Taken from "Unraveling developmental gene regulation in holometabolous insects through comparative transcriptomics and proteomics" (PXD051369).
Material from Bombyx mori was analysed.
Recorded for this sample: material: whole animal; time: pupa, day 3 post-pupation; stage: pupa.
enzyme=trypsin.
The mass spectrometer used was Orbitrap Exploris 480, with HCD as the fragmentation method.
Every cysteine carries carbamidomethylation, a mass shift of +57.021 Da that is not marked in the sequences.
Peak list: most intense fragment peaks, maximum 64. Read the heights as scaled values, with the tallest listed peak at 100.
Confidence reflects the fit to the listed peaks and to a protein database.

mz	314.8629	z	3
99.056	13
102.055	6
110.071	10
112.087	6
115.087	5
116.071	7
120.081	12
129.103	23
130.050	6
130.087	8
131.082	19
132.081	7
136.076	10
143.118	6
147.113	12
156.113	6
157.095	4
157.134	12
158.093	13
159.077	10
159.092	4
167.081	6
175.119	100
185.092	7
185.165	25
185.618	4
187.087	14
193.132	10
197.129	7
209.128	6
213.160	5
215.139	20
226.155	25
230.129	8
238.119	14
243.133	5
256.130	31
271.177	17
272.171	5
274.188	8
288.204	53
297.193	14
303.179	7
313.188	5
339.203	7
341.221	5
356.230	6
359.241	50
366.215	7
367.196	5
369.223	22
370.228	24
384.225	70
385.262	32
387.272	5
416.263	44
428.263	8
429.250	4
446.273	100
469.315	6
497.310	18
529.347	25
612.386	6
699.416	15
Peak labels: 112.087 (immonium R-NH3) | 131.082 (int(SA-CO)) | 157.095 (b3++) | 158.093 (y1-NH3) | 159.077 (int(SA)) | 167.081 (int(PS-H2O)) | 175.119 (y1) | 185.092 (int(PS)) | 209.128 (b2-NH3) | 226.155 (b2) | 238.119 (int(PSA-H2O)) | 256.130 (int(PSA)) | 271.177 (y2-NH3) | 288.204 (y2) | 313.188 (b3) | 356.230 (a4) | 359.241 (y3) | 366.215 (b4-H2O) | 367.196 (b4-NH3) | 384.225 (b4) | 428.263 (y4-H2O) | 429.250 (y4-NH3) | 446.273 (y4) | 469.315 (a5) | 497.310 (b5) | 612.386 (y6-H2O) | 699.416 (y7-H2O)
Top candidate: KPSALSAIR - 99%
Elemental formula: C41H75N13O12
Theoretical neutral mass: 941.5658 Da
Precursor mass error: +1.1 ppm
Intensity explained: 58%
Bond coverage: 7 of 8
Measured neutral mass: 941.567 Da
Order taken from the database: K1-P2